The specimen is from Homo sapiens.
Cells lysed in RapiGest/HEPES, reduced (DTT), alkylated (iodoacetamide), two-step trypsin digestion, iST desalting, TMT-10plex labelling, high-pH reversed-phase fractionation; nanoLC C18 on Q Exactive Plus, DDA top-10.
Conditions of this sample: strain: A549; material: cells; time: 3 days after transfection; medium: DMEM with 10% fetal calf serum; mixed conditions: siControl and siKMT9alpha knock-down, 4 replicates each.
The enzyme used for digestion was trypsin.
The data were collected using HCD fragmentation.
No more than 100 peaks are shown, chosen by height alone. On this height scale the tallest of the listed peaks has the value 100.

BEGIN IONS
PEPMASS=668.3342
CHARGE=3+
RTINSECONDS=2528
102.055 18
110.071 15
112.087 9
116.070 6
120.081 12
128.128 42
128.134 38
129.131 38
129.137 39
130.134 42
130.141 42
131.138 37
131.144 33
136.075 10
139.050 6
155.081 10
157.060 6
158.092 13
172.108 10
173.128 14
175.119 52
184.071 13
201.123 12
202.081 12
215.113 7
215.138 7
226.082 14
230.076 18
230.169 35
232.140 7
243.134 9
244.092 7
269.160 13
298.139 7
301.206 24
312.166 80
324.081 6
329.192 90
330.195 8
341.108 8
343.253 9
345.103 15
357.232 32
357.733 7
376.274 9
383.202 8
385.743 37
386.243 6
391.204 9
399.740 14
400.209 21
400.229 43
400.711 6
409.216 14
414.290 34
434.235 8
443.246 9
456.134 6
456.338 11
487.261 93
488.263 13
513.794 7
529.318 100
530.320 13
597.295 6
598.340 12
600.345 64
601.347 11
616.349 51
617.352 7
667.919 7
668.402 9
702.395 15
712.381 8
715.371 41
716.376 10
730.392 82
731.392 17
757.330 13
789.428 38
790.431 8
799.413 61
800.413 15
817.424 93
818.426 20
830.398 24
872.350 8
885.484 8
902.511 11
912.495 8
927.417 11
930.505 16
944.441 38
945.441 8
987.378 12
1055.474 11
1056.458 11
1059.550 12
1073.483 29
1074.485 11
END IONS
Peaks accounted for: {"175.119": "y1", "232.140": "y2", "329.192": "y3", "400.229": "y4", "487.261": "y5", "600.345": "y6", "715.371": "y7", "830.398": "y8", "944.441": "y9", "1073.483": "y10", "301.206": "b1", "414.290": "b2", "529.318": "b3", "616.349": "b4", "730.392": "b5", "817.424": "b6", "930.505": "b7", "1059.550": "b8", "158.092": "y1-NH3", "215.113": "y2-NH3", "312.166": "y3-NH3", "383.202": "y4-NH3", "927.417": "y9-NH3", "1055.474": "y10-H2O", "1056.458": "y10-NH3", "598.340": "b4-H2O", "712.381": "b5-H2O", "799.413": "b6-H2O", "912.495": "b7-H2O", "702.395": "a5", "789.428": "a6", "902.511": "a7", "155.081": "PG internal", "173.128": "SL-CO internal", "184.071": "SN-H2O internal", "201.123": "SL internal", "202.081": "SN internal", "215.138": "LE-CO internal", "226.082": "EN-H2O internal", "230.076": "ND internal", "243.134": "LE internal", "244.092": "EN internal", "345.103": "NDD internal", "102.055": "immonium E", "112.087": "immonium R-NH3", "230.169": "intact tag", "128.128": "tag reporter", "128.134": "tag reporter", "129.131": "tag reporter", "129.137": "tag reporter", "130.134": "tag reporter", "130.141": "tag reporter", "131.138": "tag reporter", "131.144": "tag reporter", "330.195": "y3+i", "488.263": "y5+i", "530.320": "b3+i", "601.347": "y6+i", "617.352": "b4+i", "716.376": "y7+i", "731.392": "b5+i", "790.431": "a6+i", "800.413": "b6-H2O+i", "818.426": "b6+i", "945.441": "y9+i", "1074.485": "y10+i"}
Top hit: (+229.16)-ALDSNSLENDDLSAPGR 99%
PTMs: a TMT 6/10/11-plex tag on the N-terminus | Chemical formula: C79[13C]4H136N23[15N]O33 | Calculated monoisotopic mass: 2001.9806 Da | Precursor error: +0.1 ppm | Intensity explained: 83% | Cleavages seen: 16 of 16 | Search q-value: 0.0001 | Organism: Homo sapiens | Precursor neutral mass: 2001.981 Da | Stretches of unproven order: none